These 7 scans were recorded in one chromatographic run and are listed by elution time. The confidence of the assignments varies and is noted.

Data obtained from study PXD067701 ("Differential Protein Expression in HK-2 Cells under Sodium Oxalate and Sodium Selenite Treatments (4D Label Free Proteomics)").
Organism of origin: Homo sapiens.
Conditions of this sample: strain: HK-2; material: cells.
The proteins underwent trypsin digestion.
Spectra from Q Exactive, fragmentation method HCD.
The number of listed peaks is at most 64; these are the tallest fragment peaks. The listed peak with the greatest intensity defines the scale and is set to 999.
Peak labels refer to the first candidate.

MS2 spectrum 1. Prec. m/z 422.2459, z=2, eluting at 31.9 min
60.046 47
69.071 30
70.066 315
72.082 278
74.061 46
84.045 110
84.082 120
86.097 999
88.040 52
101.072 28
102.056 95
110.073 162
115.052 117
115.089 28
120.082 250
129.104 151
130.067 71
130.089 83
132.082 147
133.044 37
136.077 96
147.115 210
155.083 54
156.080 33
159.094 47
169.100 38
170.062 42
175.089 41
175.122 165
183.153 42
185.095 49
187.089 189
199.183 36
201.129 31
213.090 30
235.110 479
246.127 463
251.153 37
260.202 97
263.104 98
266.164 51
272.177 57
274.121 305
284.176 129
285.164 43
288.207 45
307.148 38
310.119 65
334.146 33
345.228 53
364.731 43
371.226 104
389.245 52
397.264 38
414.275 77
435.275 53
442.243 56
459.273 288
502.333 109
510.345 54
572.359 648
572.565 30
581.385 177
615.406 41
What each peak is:
  84.082 imm. K-NH3
  86.097 imm. L/I
  88.040 a1
  110.073 imm. H
  120.082 imm. F
  129.104 y1-H2O
  130.089 y1-NH3
  147.115 y1
  235.110 a2
  263.104 b2
  266.164 y2-H2O
  284.176 y2
  334.146 b3
  364.731 y6(2+)
  397.264 y3
  435.275 int ALIH
  510.345 y4
  581.385 y5
Candidate: DFALIHK - good, 90%
Error: +14.5 ppm; Cleavages seen: 6 of 6; Order not fixed by the main ion series: none

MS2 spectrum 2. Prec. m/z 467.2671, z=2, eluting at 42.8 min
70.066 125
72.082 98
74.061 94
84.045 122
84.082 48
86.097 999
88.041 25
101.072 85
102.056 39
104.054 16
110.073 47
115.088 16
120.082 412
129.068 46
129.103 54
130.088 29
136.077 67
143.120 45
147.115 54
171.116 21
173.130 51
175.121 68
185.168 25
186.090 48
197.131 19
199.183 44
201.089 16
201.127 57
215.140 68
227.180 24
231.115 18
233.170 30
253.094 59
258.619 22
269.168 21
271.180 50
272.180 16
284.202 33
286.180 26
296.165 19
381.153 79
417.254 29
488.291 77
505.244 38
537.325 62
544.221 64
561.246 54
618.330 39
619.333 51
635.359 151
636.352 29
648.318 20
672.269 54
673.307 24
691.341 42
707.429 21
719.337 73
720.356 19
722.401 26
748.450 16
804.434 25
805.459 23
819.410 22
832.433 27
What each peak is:
  84.045 imm. E-H2O
  86.097 imm. L/I
  101.072 a2
  102.056 imm. E
  120.082 imm. F
  129.068 b2
  143.120 int GL-CO
  171.116 int GL
  175.121 y1
  186.090 b3
  417.254 y3
  488.291 y4
  618.330 y5-NH3
  635.359 y5
  748.450 y6
  805.459 y7
Candidate: AGGLFAIER - fair, 70%

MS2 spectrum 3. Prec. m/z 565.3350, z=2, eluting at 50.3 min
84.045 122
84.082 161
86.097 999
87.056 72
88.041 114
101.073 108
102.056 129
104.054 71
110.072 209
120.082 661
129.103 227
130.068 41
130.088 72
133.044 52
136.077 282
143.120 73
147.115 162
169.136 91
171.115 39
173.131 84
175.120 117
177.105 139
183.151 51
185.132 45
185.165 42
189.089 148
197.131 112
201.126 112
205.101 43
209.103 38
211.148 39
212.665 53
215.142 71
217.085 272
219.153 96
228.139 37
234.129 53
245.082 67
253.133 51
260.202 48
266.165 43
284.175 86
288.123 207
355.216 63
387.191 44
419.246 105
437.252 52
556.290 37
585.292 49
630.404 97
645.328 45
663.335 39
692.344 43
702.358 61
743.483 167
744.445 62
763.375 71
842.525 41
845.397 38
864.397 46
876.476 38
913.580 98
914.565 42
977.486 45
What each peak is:
  84.045 imm. E-H2O
  84.082 imm. K-NH3
  86.097 imm. L/I
  102.056 imm. E
  129.103 y1-H2O
  130.088 y1-NH3
  147.115 y1
  189.089 a2
  217.085 b2
  260.202 y2
  288.123 b3
  387.191 b4
  743.483 y7
  913.580 y9
Candidate: SEAVIAEGILK - firm, 99%
Error: +14.5 ppm; Cleavages seen: 5 of 10; Organism: Homo sapiens; Order not fixed by the main ion series: S1-E2, I5-I9

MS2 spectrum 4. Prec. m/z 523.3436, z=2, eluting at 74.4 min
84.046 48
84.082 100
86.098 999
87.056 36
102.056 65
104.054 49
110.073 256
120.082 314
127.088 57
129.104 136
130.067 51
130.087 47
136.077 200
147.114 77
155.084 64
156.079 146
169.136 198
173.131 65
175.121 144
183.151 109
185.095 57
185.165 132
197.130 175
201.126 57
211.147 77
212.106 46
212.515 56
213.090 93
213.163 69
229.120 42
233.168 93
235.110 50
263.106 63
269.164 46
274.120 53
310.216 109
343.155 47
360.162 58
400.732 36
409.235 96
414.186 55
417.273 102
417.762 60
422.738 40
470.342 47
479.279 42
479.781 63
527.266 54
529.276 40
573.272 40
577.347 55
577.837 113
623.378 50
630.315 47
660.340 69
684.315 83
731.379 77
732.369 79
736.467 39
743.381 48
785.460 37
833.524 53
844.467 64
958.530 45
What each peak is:
  84.082 imm. K-NH3
  86.098 imm. L/I
  129.104 y1-H2O
  130.087 y1-NH3
  136.077 imm. Y
  147.114 y1
  185.165 a2
  213.163 b2
  310.216 b3
  623.378 y5
  736.467 y6
  833.524 y7
Candidate: LVPLVYTIK - tentative, 55%

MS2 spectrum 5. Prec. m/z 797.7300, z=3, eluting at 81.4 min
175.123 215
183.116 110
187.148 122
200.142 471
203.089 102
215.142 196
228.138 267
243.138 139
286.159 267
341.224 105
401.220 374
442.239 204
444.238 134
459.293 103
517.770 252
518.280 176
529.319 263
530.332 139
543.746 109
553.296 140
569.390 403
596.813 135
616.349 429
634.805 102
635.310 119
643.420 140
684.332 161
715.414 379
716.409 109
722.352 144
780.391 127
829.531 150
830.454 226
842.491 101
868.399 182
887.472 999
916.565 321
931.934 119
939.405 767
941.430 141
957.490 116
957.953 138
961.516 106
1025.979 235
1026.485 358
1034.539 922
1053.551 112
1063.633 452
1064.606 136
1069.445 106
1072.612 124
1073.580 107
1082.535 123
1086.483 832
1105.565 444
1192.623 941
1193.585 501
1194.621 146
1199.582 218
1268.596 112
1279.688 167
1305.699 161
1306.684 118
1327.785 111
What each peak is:
  175.123 y1
  200.142 a2
  228.138 b2
  286.159 y2-H2O
  341.224 b3
  401.220 y3
  442.239 int SKPE
  444.238 y8(2+)
  517.770 y9(2+)
  529.319 y4
  543.746 b9(2+)
  553.296 y10(2+)
  596.813 y11(2+)
  616.349 y5
  634.805 b11-H2O(2+)
  635.310 b11-H2O(2+) M+1
  715.414 y6
  830.454 y7
  887.472 y8
  931.934 b17(2+)
  939.405 b8
  1025.979 y18(2+)
  1026.485 y18(2+) M+1
  1034.539 y9
  1069.445 b9-NH3
  1082.535 y19(2+)
  1086.483 b9
  1105.565 y10
  1192.623 y11
  1199.582 b10
  1268.596 b11-H2O
  1305.699 y12
Candidate: NILHDDC(+57.02)AFLSAFGDVSKPER - firm, 99%
Error: +14.9 ppm; Cleavages seen: 14 of 20; Organism: Homo sapiens; Order not fixed by the main ion series: N1-I2, H4-A8, P19-E20

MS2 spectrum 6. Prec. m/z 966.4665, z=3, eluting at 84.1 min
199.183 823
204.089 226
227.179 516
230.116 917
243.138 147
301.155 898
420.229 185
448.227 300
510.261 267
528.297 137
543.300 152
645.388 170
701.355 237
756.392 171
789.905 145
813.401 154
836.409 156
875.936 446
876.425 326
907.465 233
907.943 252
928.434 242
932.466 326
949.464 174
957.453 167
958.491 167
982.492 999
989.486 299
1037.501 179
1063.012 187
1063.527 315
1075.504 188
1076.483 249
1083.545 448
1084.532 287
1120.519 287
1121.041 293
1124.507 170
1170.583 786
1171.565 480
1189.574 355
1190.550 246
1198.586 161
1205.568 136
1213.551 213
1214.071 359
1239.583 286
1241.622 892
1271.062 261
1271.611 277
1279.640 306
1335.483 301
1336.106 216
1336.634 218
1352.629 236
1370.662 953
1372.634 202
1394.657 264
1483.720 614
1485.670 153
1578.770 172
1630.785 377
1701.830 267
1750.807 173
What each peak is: no ion series assigned
Candidate: not identified

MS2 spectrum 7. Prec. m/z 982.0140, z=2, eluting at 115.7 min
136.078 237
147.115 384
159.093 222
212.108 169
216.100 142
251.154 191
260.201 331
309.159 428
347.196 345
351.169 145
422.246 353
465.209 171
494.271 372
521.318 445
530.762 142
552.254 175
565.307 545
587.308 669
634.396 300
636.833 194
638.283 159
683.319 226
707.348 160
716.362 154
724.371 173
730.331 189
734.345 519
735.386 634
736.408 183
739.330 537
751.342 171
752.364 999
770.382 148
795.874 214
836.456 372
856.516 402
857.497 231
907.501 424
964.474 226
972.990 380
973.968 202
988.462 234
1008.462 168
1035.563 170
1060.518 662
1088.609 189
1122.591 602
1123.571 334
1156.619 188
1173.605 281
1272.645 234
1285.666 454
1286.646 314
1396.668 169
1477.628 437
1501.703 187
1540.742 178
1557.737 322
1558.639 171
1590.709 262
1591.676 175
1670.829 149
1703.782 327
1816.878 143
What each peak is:
  147.115 y1
  159.093 imm. W
  260.201 y2
  683.319 b6
  730.331 b13-H2O(2+)
  739.330 b13(2+)
  795.874 b14(2+)
  972.990 precursor-H2O(2+)
  988.462 b9
  1477.628 b13
  1590.709 b14
  1703.782 b15
  1816.878 b16
Candidate: RPEGQDSAFSWTDLLLK - tentative, 50%